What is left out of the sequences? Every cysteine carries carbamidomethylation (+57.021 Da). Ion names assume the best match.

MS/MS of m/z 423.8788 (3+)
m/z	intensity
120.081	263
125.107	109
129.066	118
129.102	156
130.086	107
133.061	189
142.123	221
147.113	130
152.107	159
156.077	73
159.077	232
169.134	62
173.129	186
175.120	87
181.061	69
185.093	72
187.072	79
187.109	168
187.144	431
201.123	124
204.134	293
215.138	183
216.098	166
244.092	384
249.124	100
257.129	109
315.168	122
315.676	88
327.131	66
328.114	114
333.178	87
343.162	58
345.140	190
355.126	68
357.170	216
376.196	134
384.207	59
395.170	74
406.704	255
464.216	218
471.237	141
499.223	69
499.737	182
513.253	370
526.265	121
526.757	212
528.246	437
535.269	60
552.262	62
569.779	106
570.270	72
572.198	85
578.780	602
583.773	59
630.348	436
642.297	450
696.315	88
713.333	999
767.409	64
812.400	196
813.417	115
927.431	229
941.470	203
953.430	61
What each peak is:
- 713.333: y6
- 578.780: y11++
- 642.297: y5
- 528.246: y10++
- 187.144: a2
- 244.092: int. GAD
- 513.253: y4
- 406.704: y7++
- 159.077: int. TG
- 927.431: y8
- 464.216: y8++
- 357.170: y6++
- 812.400: y7
- 345.140: int. TGAD
- 215.138: b2
- 499.737: y9++
- 376.196: y3
- 129.066: int. GA
- 257.129: y4++
- 696.315: y6-NH3
- 175.120: y1
- 187.072: int. AD
- 343.162: int. GADV
Peptide matches:
- LTGADVAEHNSR	99%
Molecular formula: C51H84N18O20
Calculated mass: 1268.6109 Da
Precursor error: +2.9 ppm
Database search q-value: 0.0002
Organism: Aspergillus oryzae
Precursor neutral mass: 1268.615 Da
Order not shown by the fragments: N10-S11

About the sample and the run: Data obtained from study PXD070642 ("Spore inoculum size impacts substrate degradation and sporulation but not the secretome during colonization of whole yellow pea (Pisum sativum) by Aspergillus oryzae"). Species listed for the study: Lathyrus oleraceus and Aspergillus oryzae RIB40. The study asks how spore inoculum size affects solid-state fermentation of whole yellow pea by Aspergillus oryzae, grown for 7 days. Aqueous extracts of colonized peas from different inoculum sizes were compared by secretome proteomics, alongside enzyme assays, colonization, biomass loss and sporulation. Experimental condition: material: aqueous extract of colonized pea; time: 7 days; medium: whole yellow pea (solid-state fermentation). Protein digestion was performed with trypsin. Data were collected on Orbitrap Exploris 480.